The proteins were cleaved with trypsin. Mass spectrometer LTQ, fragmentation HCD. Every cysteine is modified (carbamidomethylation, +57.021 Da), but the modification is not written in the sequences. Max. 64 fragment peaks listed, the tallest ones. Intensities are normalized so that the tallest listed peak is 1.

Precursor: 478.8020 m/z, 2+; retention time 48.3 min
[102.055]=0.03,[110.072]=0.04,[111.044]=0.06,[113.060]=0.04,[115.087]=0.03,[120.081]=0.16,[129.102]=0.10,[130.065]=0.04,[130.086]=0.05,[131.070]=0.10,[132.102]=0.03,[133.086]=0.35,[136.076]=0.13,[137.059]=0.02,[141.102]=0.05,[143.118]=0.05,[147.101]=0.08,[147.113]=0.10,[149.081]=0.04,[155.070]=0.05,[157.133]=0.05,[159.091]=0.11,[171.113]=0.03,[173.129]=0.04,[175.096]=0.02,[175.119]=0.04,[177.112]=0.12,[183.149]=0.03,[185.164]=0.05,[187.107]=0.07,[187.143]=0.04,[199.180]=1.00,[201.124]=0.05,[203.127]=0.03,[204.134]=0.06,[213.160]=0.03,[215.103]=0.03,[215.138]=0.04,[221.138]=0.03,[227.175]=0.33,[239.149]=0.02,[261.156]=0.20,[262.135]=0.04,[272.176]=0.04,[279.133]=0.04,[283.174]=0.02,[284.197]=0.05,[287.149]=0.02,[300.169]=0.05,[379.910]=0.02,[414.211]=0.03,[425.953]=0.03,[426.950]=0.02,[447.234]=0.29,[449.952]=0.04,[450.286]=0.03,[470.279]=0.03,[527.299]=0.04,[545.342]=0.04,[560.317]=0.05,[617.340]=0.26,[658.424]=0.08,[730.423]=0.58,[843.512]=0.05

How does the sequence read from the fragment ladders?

A precursor at m/z 478.8020 with charge 2+ means a neutral mass of 955.589 Da.

y series, C-terminal residue first, counted from water plus a proton (19.018):
y1 147.113: +128.095 = K
y2 204.134: +57.021 = G
y3 261.156: +57.022 = G
y4 447.234: +186.078 = W
y5 560.317: +113.083 = L/I
y6 617.340: +57.023 = G
y7 730.423: +113.083 = L/I
y8 843.512: +113.089 = L/I
Subtracting the last y ion from MH+: 113.08 = L/I

The peptide matched here is LILGIWGGK; its mass is calculated as 955.585 Da. Caveat: nothing in these steps tells L from I.

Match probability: 99%
Annotation: 199.180: a2 | 730.423: y7 | 227.175: b2 | 447.234: y4 | 617.340: y6 | 261.156: y3 | 159.091: Imm-W | 129.102: y1-H2O | 147.113: y1 | 187.107: y2-NH3 | 204.134: y2 | 560.317: y5 | 143.118: LG-CO internal | 130.086: y1-NH3 | 284.197: ILG internal | 300.169: IW internal | 843.512: y8 | 272.176: IW-CO internal | 470.279: LGIW internal | 171.113: LG internal | 414.211: GIWG internal